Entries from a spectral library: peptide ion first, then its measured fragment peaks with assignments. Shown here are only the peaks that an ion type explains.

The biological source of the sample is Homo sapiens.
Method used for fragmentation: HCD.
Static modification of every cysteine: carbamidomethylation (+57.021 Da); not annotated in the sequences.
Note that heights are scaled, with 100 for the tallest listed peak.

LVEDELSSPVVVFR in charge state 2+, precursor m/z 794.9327
- 102.06   8 imm. E
- 120.08   75 imm. F
- 175.12   37 y1
- 185.16   84 a2
- 197.13   10 int(PV)
- 201.12   10 int(LS)
- 213.16   48 b2
- 215.14   7 int(EL-CO)
- 227.07   7 int(ED-H2O)
- 243.13   10 int(EL)
- 245.08   29 int(ED)
- 305.16   10 y2-NH3
- 358.16   9 int(DEL)
- 374.12   12 int(EDE)
- 421.26   8 y3
- 445.19   7 int(DELS)
- 487.20   10 int(EDEL)
- 586.27   9 b5
- 716.45   42 y6
- 803.48   46 y7
- 890.51   100 y8
- 1003.59   46 y9
- 1132.62   22 y10
- 1247.66   8 y11
- 1248.66   10 y11 M+1
- 1358.68   10 y12-H2O
- 1376.69   29 y12
Conf.: very strong, 99%